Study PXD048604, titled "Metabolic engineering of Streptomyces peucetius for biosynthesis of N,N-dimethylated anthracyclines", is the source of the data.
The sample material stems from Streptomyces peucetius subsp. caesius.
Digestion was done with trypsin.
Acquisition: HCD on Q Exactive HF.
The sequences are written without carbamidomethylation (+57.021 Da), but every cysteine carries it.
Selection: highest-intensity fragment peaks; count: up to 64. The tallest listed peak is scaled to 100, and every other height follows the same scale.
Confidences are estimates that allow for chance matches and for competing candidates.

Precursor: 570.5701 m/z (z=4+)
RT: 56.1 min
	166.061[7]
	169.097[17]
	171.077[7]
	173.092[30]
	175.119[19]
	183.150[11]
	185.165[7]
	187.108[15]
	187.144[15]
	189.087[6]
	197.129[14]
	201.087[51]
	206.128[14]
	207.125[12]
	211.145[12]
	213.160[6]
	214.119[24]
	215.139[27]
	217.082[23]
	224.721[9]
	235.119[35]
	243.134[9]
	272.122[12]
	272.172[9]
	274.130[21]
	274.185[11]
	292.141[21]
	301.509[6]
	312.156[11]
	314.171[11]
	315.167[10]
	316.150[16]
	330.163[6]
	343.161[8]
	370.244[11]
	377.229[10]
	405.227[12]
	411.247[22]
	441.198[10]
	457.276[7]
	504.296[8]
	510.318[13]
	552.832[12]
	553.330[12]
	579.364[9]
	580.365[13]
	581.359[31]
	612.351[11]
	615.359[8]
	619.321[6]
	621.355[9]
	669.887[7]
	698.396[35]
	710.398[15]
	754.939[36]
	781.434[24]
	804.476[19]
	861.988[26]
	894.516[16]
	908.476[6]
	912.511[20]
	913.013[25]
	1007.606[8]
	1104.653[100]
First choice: AAAELTDVLGPHPLLAEAVHVR [confident, 99%]
Calculated mass: 2278.2434 Da
Precursor error: +3.5 ppm
Backbone bonds with an ion: 19 of 21
Fragment matches:
ion	m/z
y1	175.119
y2	274.185
y3	411.247
y3++	206.128
y4	510.318
y5	581.359
y6	710.398
y7	781.434
y8	894.516
y9	1007.606
y10	1104.653
y10++	552.832
y11++	621.355
y12++	669.887
y13++	698.396
y14++	754.939
y15++	804.476
y16++	861.988
y17++	912.511
b3	214.119
b4	343.161
y11-H2O++	612.351
a4	315.167
internal AE-CO	173.092
internal PL-CO	183.150
internal VL-CO	185.165
internal LT-CO	187.144
internal TD-CO	189.087
internal LT-H2O	197.129
internal AE	201.087
internal PH-CO	207.125
internal PL	211.145
internal VL	213.160
internal LT	215.139
internal TD	217.082
internal PH	235.119
internal EL	243.134
internal AAE	272.122
internal GPH	292.141
internal AEL	314.171
internal TDV	316.150
internal LGPH	405.227
y10++ isotope	553.330
y17++ isotope	913.013